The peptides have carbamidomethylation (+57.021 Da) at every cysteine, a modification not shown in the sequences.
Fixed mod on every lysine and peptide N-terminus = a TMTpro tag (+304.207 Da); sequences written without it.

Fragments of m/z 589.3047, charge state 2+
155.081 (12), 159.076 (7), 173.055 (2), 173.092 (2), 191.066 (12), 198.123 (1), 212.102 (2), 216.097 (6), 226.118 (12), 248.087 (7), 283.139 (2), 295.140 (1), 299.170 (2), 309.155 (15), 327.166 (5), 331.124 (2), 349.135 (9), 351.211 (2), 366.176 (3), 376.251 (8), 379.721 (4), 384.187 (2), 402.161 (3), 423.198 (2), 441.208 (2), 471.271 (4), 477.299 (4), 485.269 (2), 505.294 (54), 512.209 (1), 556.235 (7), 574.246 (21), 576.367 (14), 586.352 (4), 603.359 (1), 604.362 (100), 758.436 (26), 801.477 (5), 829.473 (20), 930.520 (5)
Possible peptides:
* AEVPGATGGD (99%)
Monoisotopic mass: 1176.5947 Da; Explained intensity: 89%; Cleavages seen: 7 of 9; Protein's organism: Homo sapiens; Measured neutral mass: 1176.595 Da; Cleavage: one end was not made by the enzyme
Peaks accounted for: 604.36: b3+, 505.29: b2+, 758.44: b5+, 574.25: y7+, 829.47: b6+, 576.37: a3+, 155.08: PG internal, 191.07: y2+, 226.12: PGA internal, 349.14: y4+, 376.25: b1+, 248.09: y3+, 556.24: y7-H2O+, 159.08: TG internal, 216.10: TGG internal, 801.48: a6+, 930.52: b7+, 327.17: PGAT internal, 477.30: a2+, 586.35: b3-H2O+, 402.16: y5-H2O+, 173.09: AT internal, 441.21: PGATGG internal, 331.12: y4-H2O+, 384.19: PGATG internal, 173.06: y2-H2O+

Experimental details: Source species: Homo sapiens. Recorded for this sample: run type: fraction series; extract: Fe-NTA phosphopeptide enrichment; fraction: 7. The digestion used trypsin. The fragmentation method was HCD, and the measurements were made on Orbitrap Ascend.